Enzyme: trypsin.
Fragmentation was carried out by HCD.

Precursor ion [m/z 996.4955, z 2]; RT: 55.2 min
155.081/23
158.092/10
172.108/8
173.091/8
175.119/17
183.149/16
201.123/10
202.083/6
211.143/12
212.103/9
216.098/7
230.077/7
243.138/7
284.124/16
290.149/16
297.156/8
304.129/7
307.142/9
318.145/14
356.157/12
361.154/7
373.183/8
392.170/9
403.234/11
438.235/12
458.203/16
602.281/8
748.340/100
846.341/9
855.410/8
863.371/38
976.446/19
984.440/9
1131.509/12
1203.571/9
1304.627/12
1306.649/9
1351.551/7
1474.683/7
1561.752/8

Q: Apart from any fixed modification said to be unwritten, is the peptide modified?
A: Yes. Mods: deamidation on N12 and carbamidomethylation on C17.

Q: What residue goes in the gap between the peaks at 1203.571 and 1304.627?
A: The gap is 101.056, which matches threonine (T), residue mass 101.048.

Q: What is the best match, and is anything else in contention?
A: LPGYGTVTNIIN(+0.98)GGLEC(+57.02)GR
Match confidence: 99%

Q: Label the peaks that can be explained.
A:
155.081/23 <internal PG>
158.092/10 <y1-NH3>
172.108/8 <n/a>
173.091/8 <n/a>
175.119/17 <y1>
183.149/16 <a2>
201.123/10 <internal TV>
202.083/6 <n/a>
211.143/12 <b2>
212.103/9 <n/a>
216.098/7 <internal TN>
230.077/7 <internal N(+0.98)GG>
243.138/7 <n/a>
284.124/16 <n/a>
290.149/16 <n/a>
297.156/8 <n/a>
304.129/7 <n/a>
307.142/9 <n/a>
318.145/14 <internal PGY>
356.157/12 <n/a>
361.154/7 <n/a>
373.183/8 <n/a>
392.170/9 <y3>
403.234/11 <n/a>
438.235/12 <n/a>
458.203/16 <n/a>
602.281/8 <n/a>
748.340/100 <y7>
846.341/9 <y8-NH3>
855.410/8 <n/a>
863.371/38 <y8>
976.446/19 <y9>
984.440/9 <n/a>
1131.509/12 <n/a>
1203.571/9 <y11>
1304.627/12 <y12>
1306.649/9 <n/a>
1351.551/7 <n/a>
1474.683/7 <n/a>
1561.752/8 <y15>

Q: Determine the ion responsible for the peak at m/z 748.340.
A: The peak at m/z 748.340 is assigned to y7, which represents the last 7 residues (GGLECGR), charge 1+.

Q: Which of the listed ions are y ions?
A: y1, y3, y7, y8, y9, y11, y12 and y15.

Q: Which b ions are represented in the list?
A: b2.